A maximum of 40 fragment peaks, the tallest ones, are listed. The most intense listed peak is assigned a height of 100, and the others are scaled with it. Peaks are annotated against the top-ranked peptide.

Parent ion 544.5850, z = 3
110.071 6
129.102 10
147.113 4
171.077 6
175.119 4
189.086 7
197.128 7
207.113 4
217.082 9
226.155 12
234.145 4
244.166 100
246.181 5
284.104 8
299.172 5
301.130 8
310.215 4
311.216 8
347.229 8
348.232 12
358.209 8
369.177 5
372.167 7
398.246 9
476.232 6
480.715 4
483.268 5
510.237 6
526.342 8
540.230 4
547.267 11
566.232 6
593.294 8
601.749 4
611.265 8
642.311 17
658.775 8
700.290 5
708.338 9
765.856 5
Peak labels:
m/z 244.17: y2
m/z 642.31: y6
m/z 226.16: y2-H2O
m/z 129.10: y1-H2O
m/z 708.34: y13++
m/z 217.08: b2
m/z 593.29: y11++
m/z 358.21: int. QTK
m/z 189.09: a2
m/z 765.86: y14++
m/z 147.11: y1
Proposed peptide: TDTEADQTKPGDEPK (prob. 90%)
Modifications: none | Elemental formula: C66H106N18O30 | Share of listed intensity explained: 50% | From protein: Probable conserved transmembrane protein (Rv2536, P95017) | Protein positions: 214-228 | Organism: Mycobacterium tuberculosis | Precursor neutral mass: 1630.733 Da | Residues whose order the peaks leave open: T3-E4, A5-K9, P10-E13

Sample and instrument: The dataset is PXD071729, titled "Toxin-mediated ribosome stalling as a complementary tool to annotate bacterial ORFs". The sample was obtained from Mycobacterium tuberculosis H37Rv. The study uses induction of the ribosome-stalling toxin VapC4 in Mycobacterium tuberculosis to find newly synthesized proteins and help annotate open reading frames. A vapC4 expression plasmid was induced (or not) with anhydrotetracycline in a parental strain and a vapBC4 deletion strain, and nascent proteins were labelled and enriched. The enzyme used for digestion was trypsin. Mass spectrometer: Orbitrap Eclipse.